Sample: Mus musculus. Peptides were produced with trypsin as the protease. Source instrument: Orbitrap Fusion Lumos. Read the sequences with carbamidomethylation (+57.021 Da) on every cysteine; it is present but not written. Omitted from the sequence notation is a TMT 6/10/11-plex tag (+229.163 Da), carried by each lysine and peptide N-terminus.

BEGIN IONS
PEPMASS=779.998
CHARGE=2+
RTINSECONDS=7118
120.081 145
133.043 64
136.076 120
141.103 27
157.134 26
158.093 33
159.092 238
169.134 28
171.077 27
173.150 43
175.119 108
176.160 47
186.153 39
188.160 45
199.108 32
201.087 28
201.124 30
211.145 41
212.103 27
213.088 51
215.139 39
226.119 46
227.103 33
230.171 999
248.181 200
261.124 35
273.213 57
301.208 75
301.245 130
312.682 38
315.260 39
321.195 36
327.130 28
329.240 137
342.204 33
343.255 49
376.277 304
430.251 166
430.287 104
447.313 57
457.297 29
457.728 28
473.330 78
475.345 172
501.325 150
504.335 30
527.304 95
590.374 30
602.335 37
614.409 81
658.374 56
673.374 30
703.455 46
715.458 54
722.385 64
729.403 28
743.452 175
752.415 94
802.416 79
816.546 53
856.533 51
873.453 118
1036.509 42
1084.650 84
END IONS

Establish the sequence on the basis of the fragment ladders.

Given a precursor m/z of 779.998 and a charge of 2+, the neutral mass equals 1557.981 Da.

Take water plus a proton (19.018) as the start and read the y series from the C-terminus:
y1 376.277: +357.259 = K(+229.16)
y2 475.345: +99.068 = V
y3 590.374: +115.029 = D
y4 703.455: +113.081 = L/I
y5 816.546: +113.091 = L/I
Remainder from the last y ion to MH+: 742.44 = an unassigned stretch

b ladder, starting at 1.007 for a proton, read from the N-terminus:
b1 329.240: +328.233 = V with the terminal +229.16
b2 430.287: +101.047 = T
b3 501.325: +71.038 = A
b4 614.409: +113.084 = L/I
b5 743.452: +129.043 = E
b6 856.533: +113.081 = L/I
b8 1084.650: +228.117 = a gap that could be D + L/I, or E + V
What is left from the last b ion to MH+ less water: 456.33 = a gap that could be K(+229.16) + V

The peptide that matches is VTALELLDVK, with a calculated mass of 1557.975 Da. Caveat: nothing in these steps tells L from I.

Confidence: near certain
Fragment annotation: 376.277 = y1 +K, 475.345 = y2 +V, 590.374 = y3 +D, 703.455 = y4 +L, 816.546 = y5 +L, 329.240 = b1 +V, 430.287 = b2 +T, 501.325 = b3 +A, 614.409 = b4 +L, 743.452 = b5 +E, 856.533 = b6 +L, 1084.650 = b8 +LD, 301.245 = a1, 473.330 = a3, 715.458 = a5, 342.204 = int. LLD, 230.171 = cleaved tag